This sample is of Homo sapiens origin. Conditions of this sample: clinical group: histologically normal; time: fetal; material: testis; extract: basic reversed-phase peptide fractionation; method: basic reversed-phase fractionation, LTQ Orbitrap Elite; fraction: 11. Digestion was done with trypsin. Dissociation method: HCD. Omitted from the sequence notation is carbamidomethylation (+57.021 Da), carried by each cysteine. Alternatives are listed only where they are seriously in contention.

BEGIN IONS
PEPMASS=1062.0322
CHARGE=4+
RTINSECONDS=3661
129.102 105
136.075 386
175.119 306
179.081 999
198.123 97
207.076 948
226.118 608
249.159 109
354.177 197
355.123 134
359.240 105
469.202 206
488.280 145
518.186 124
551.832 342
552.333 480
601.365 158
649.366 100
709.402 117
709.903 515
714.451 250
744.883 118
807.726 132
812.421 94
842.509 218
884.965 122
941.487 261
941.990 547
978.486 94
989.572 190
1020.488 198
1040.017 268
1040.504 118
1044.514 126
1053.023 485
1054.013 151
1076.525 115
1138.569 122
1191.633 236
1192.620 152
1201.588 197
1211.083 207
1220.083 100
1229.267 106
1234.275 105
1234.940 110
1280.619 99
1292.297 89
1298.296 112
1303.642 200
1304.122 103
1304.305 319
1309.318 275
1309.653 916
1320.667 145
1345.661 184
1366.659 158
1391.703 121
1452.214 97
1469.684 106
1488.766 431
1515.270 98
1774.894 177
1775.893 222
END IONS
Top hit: (+43.01)-YIPQQDALEDKIVEFHHNHIGQTPAESDFQLLEIAR - 0.99
Molecular formula: C189H286N52O60 | Theoretical neutral mass: 4244.0927 Da | Precursor error: +1.6 ppm | Intensity explained: 55% | Cleavages seen: 18 of 35 | Protein match: FERM, ARHGEF and pleckstrin domain-containing protein 1 (FARP1, Q9Y4F1) | Location: 185-220 | Residues the ladder does not order: P3-Q4, Q5-D10, K11-H16, N18-I20, G21-T23, S27-D28, I34-A35
Matched peaks: imm. Y at 136.08 | y1 at 175.12 | a1 at 179.08 | internal PQ-CO at 198.12 | b1 at 207.08 | internal PQ at 226.12 | internal PQQ at 354.18 | y3 at 359.24 | internal PQQD at 469.20 | y4 at 488.28 | y5 at 601.37 | y6 at 714.45 | y13++ at 744.88 | y7 at 842.51 | y8 at 989.57 | b17++ at 1054.01 | y20++ at 1138.57 | y10 at 1191.63 | y32+++ at 1234.28 | y11-NH3 at 1303.64 | y34+++ at 1309.32 | y34+++ M+1 at 1309.65 | y11 at 1320.67 | y12 at 1391.70 | y13 at 1488.77 | y26++ at 1515.27 | y16 at 1774.89 | y16 M+1 at 1775.89